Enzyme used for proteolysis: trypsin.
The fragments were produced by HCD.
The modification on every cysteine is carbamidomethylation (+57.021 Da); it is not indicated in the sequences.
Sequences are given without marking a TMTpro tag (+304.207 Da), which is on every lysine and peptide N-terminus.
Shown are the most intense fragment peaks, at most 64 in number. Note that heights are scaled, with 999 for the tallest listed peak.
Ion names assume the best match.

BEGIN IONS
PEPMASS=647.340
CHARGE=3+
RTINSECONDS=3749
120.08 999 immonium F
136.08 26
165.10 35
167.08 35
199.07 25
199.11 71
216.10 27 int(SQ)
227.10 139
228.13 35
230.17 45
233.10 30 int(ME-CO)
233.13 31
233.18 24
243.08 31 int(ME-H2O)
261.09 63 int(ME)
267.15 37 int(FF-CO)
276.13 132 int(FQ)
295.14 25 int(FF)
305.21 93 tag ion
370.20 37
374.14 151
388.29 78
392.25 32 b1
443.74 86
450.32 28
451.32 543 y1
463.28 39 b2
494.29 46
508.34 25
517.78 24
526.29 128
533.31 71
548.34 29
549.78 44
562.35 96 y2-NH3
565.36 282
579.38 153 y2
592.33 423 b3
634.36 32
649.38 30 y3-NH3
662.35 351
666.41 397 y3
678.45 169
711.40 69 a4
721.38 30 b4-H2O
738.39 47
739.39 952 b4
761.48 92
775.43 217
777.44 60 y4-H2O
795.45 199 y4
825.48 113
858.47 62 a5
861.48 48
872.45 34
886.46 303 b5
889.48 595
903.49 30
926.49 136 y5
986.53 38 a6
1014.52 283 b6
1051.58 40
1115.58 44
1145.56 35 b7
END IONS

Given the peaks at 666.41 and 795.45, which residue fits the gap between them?
gap=129.04; residue=glutamate (E); residue mass=129.04

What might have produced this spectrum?
1. SAEFFQMESQK (prob. 99%)

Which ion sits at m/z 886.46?
The ion at m/z 886.46 is b5, corresponding to the first 5 residues (SAEFF), charge 1+.